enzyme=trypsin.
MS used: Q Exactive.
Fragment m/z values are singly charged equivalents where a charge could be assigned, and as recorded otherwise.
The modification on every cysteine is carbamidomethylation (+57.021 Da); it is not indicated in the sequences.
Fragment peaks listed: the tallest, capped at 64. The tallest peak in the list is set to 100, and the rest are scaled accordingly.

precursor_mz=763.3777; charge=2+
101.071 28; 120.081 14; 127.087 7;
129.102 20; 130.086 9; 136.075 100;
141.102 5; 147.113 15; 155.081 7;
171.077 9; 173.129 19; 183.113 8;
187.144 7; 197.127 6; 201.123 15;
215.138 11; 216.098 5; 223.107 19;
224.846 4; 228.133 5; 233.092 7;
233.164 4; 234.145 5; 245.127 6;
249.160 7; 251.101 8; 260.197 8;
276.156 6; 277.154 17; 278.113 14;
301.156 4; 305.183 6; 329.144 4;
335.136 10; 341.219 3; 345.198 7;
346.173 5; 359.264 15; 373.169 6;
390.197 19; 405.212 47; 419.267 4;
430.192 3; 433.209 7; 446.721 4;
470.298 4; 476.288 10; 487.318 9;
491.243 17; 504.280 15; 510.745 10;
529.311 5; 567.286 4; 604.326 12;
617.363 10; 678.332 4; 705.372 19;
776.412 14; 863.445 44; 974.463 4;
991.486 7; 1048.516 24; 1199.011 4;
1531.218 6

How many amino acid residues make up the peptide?
It has 14 residues.

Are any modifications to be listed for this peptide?
No modification to report.

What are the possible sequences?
{"ISYNGQSATLTNEK": "99%"}

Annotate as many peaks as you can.
y1 = 147.113; y2 = 276.156; y3 = 390.197; y4 = 491.243; y5 = 604.326; y6 = 705.372; y7 = 776.412; y8 = 863.445; y9 = 991.486; y10 = 1048.516; b2 = 201.123; y1-H2O = 129.102; y1-NH3 = 130.086; y3-NH3 = 373.169; y9-NH3 = 974.463; b2-H2O = 183.113; b3-H2O = 346.173; a2 = 173.129; internal-TL-CO = 187.144; internal-TL-H2O = 197.127; internal-TL = 215.138; internal-QS = 216.098; internal-SY-CO = 223.107; internal-SY-H2O = 233.092; internal-SY = 251.101; internal-YN = 278.113; internal-YNG = 335.136; immonium Q = 101.071; immonium Y = 136.075

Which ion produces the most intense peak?
Peak m/z 136.075 -> immonium Y: the immonium ion of tyrosine.

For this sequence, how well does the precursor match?
The theoretical m/z is 763.3783, which gives an error of -0.8 ppm.

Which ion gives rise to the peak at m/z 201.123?
That's b2 at m/z 201.123, in other words the first 2 residues (IS), charge 1+.